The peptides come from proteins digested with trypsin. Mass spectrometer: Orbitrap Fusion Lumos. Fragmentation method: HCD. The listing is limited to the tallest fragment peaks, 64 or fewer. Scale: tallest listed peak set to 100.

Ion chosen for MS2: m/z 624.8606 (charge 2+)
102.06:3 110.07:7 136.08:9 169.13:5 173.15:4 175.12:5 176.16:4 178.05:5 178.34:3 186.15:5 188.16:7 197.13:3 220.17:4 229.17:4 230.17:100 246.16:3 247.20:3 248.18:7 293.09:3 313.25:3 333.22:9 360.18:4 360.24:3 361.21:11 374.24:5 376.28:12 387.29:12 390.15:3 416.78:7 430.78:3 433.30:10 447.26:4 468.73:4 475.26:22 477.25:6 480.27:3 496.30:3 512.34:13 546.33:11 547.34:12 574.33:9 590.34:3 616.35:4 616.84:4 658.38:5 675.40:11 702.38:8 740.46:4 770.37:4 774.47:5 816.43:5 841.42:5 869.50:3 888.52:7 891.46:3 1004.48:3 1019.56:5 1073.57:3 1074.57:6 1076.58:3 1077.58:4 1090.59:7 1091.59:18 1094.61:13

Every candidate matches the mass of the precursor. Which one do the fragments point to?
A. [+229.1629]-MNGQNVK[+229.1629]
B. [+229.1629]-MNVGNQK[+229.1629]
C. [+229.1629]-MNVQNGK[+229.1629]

Option C. The b and y ions that match come to 5 for A, 7 for B and 11 for C.

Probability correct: 0.99
Ions assigned: 230.17: tag ion | 333.22: a1 | 361.21: b1 | 376.28: y1 | 433.30: y2 | 447.26: a2 | 475.26: b2 | 546.33: a3 | 547.34: y3 | 574.33: b3 | 616.35: precursor-17(2+) | 658.38: y4-17 | 675.40: y4 | 702.38: b4 | 774.47: y5 | 816.43: b5 | 888.52: y6